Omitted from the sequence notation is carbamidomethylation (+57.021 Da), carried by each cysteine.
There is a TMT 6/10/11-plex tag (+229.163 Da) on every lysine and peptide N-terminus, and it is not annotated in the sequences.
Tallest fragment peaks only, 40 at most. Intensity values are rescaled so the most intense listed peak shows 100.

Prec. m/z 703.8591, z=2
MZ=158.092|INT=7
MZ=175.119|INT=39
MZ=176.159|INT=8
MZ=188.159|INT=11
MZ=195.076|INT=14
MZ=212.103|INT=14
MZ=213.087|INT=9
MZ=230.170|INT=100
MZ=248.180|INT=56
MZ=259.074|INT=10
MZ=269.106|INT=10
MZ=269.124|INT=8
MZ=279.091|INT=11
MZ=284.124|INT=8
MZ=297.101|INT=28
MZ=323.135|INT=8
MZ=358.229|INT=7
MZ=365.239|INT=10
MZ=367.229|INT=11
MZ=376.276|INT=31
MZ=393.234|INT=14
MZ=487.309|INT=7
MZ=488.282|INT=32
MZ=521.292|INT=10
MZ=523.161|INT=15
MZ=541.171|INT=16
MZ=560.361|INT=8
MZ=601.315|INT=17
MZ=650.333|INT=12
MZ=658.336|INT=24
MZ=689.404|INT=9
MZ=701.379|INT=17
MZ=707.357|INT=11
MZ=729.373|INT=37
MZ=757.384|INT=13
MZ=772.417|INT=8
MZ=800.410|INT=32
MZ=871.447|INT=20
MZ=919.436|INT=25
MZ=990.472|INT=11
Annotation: y1 175.12, y4 488.28, y7 757.38, b1 393.23, b2 521.29, b3 650.33, b4 707.36, b6 919.44, b7 990.47, y1-NH3 158.09, a1 365.24, int EGP 284.12, intact tag 230.17
Putative peptide: YQEGPDAIER (very strong)
Modified residues: only the fixed ones | Calculated monoisotopic mass: 1405.7040 Da | Precursor error: -0.3 ppm | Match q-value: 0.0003 | Source protein: G-protein-signaling modulator 1 (Gpsm1, Q9R080) | Location: 452-461 | Organism: Rattus norvegicus | Residues the ladder does not order: P5-D6, I8-E9

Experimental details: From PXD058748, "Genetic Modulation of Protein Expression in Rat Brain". Species sampled: Rattus norvegicus. Conditions of this sample: material: whole brain. The enzyme used for digestion was trypsin. Instrument: Orbitrap Fusion (fragmentation by HCD).